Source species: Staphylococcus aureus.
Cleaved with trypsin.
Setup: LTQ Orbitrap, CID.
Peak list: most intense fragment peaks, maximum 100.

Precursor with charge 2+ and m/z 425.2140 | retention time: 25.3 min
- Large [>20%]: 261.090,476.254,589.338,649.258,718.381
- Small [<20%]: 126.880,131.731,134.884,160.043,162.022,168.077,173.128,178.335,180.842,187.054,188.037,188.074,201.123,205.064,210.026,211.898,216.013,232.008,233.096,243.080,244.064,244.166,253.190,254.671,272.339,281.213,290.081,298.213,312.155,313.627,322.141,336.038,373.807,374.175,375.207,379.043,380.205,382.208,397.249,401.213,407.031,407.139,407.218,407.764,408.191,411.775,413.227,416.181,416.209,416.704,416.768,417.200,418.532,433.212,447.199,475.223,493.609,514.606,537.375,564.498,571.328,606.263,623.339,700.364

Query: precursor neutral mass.
Taking the proton mass 1.00728 off the m/z and then multiplying by 2 gives 848.413 Da.

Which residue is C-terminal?
K = lysine.

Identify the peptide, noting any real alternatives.
MEITMPK
How sure: near certain

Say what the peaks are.
a2 (233.096) | b2-H2O (243.080) | y2 (244.166) | b2 (261.090) | b3 (374.175) | y3 (375.207) | p-H2O²⁺ (416.209) | p-NH3²⁺ (416.704) | b4 (475.223) | y4 (476.254) | y5-H2O (571.328) | y5 (589.338) | b5 (606.263) | y6-H2O (700.364) | y6 (718.381)

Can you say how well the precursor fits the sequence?
Theoretical m/z 425.2141; mass error -0.2 ppm.

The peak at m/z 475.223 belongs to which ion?
For m/z 475.223, the assignment is b4: the first 4 residues (MEIT), charge 1+.

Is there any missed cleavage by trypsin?
Zero.

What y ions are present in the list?
y2, y3, y4, y5 and y6.